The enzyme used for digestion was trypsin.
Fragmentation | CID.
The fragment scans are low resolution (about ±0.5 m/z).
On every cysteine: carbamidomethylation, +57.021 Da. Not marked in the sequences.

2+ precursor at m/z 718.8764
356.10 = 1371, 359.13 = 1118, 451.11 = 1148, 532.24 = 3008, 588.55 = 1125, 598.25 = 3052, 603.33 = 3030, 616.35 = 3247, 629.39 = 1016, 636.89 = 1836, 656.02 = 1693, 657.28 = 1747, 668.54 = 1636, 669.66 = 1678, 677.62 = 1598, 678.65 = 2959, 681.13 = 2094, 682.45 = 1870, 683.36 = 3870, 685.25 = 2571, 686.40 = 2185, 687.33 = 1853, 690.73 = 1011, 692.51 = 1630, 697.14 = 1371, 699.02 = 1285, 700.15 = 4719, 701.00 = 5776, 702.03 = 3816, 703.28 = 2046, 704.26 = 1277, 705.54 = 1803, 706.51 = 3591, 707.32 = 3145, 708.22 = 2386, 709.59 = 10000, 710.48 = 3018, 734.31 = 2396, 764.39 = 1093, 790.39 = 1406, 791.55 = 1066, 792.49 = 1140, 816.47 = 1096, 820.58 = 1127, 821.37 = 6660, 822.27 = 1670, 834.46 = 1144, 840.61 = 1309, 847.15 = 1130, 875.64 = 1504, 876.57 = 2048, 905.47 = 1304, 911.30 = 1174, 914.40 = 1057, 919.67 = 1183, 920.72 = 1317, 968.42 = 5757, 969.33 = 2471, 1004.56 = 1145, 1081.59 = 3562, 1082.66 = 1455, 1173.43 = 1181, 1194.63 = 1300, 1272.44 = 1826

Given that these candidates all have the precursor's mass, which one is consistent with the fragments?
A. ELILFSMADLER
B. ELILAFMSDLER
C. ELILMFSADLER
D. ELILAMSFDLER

Choice A (ELILFSMADLER). Series b and y, matched ions: 13 for A, 8 for B, 10 for C and 7 for D.

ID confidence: 99%
Ion assignments:
356.10: b3+
532.24: y4+
598.25: y10++ or b5-H2O+
603.33: y5+
616.35: b5+
709.59: precursor-H2O++
734.31: y6+
816.47: b7-H2O+
821.37: y7+
822.27: y7+ M+1
834.46: b7+
905.47: b8+
968.42: y8+
969.33: y8+ M+1
1081.59: y9+
1082.66: y9+ M+1
1194.63: y10+